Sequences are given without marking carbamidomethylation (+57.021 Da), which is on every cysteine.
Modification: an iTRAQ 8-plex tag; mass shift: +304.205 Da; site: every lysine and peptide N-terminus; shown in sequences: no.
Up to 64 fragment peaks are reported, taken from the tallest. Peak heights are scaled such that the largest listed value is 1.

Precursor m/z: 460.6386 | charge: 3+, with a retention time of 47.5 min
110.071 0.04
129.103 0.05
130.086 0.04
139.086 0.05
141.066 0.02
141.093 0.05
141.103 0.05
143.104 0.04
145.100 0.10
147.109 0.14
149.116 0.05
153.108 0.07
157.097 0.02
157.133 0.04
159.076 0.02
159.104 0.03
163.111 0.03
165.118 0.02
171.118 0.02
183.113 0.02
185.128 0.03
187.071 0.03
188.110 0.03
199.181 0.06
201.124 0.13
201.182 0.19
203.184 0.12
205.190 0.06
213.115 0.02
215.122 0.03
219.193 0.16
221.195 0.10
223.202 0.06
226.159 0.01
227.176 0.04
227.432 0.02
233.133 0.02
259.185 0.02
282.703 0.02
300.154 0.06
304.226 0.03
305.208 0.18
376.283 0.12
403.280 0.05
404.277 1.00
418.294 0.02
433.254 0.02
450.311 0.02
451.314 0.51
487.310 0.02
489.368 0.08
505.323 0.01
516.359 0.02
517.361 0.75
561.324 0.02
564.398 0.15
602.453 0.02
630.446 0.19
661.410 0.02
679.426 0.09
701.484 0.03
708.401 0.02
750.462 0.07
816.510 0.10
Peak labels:
451.31: y1 +K
226.16: y1 2+
564.40: y2 +L
282.70: y2 2+
679.43: y3 +D
750.46: y4 +A
404.28: b1 +V
517.36: b2 +L
630.45: b3 +L
701.48: b4 +A
816.51: b5 +D
661.41: y3-H2O
376.28: a1
489.37: a2
602.45: a3
157.13: LA-CO internal
159.08: AD-CO internal
185.13: LA internal
187.07: AD internal
199.18: LL-CO internal
227.18: LL internal
300.15: LAD internal
305.21: cleaved tag
Rank 1: VLLADLK
Conf.: more likely than not, 70%
Other candidates: VILADLK (less likely, 30%)
Leucine and isoleucine cannot be told apart here.

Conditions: The sample analysed here came from Capra hircus. Recorded for this sample: strain: Anhui white goat; material: ovary; itraq mix: prepubertal and pubertal ovaries. Protein digestion was performed with trypsin. Acquired on Q Exactive HF.